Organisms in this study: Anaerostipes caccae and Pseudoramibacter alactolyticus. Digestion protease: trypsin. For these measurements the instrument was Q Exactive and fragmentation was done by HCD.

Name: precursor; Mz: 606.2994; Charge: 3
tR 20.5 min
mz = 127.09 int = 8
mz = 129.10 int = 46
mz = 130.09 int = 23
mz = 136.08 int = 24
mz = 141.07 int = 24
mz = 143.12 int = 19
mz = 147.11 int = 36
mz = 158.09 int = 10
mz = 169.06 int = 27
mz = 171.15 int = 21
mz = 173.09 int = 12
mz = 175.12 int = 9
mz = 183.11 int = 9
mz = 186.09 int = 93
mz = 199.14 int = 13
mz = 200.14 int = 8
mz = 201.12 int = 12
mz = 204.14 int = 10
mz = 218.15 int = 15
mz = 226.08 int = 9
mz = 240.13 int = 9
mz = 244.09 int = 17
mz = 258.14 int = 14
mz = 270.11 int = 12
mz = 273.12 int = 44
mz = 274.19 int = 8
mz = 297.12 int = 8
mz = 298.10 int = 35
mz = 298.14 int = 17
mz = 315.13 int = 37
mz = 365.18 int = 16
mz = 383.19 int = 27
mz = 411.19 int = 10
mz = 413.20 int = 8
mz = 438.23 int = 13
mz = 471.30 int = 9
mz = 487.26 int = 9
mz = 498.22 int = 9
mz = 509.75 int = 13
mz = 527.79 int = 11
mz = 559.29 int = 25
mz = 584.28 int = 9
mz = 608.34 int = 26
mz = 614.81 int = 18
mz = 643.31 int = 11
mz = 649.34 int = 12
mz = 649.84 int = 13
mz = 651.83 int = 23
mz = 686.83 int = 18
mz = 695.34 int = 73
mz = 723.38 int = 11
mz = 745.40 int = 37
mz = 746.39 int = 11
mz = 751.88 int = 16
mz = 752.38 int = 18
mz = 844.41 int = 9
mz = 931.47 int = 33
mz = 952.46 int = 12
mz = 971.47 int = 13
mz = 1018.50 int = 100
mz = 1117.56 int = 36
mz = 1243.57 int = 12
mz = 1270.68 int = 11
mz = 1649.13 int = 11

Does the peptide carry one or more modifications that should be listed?
No modification to report.

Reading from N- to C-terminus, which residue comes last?
K (lysine).

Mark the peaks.
m/z 1018.50: y10
m/z 186.09: b2
m/z 695.34: y14^2
m/z 129.10: y1-H2O
m/z 273.12: int. SGQ
m/z 745.40: y7
m/z 315.13: b3
m/z 147.11: y1
m/z 1117.56: y11
m/z 298.10: b3-NH3
m/z 931.47: y9
m/z 169.06: b2-NH3
m/z 608.34: y6
m/z 559.29: y11^2
m/z 136.08: imm Y
m/z 130.09: y1-NH3
m/z 651.83: y13^2
m/z 614.81: y12-NH3^2
m/z 686.83: y14-NH3^2
m/z 752.38: y15^2 M+1
m/z 244.09: int. NE
m/z 751.88: y15^2
m/z 218.15: y2
m/z 258.14: int. LSG
m/z 438.23: y4
m/z 509.75: y10^2
m/z 201.12: y2-NH3
m/z 643.31: y13-NH3^2
m/z 411.19: b4-NH3
m/z 158.09: a2
m/z 498.22: b5-NH3
m/z 240.13: int. LSG-H2O
m/z 226.08: int. NE-H2O
m/z 200.14: y2-H2O
m/z 297.12: b3-H2O

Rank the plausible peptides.
ANELSGQVSGEHGIGYAK 99%

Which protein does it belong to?
Glycolate oxidase, subunit GlcD (ANACAC_01353, B0MCR1, Anaerostipes caccae), residues 413 to 430.

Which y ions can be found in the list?
y1, y2, y4, y6, y7, y9, y10, y11, y13, y14 and y15.

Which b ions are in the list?
b2 and b3.